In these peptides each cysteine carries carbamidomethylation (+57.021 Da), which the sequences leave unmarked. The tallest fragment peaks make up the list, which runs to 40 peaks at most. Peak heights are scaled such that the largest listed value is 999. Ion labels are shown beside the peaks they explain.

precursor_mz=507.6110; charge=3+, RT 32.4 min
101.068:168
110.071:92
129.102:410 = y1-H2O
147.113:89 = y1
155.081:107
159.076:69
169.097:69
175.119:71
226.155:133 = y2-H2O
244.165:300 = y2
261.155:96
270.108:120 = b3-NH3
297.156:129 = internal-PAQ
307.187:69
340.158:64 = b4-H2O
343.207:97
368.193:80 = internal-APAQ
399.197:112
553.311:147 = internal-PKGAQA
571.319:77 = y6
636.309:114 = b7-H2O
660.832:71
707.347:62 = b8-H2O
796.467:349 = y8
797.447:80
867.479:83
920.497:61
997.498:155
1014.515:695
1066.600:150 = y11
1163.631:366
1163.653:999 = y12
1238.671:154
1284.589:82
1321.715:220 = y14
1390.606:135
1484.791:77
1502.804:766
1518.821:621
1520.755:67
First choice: QASAPAQAPKGAQAPK
Confidence: 90%
Calculated monoisotopic mass: 1519.8107 Da; Mass error: +0.3 ppm; Explained intensity: 44%; Bonds covered: 7 of 15; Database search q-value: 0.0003; Species: Mus musculus; Measured neutral mass: 1519.811 Da; Residues the ladder does not order: Q1-A2, S3-A4, A6-A8, P9-K10, G11-A14

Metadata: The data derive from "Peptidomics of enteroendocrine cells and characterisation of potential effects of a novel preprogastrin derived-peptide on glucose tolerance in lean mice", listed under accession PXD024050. Material from Mus musculus was analysed. Digestion protocol: none (no protease). Note that the instrument was Q Exactive.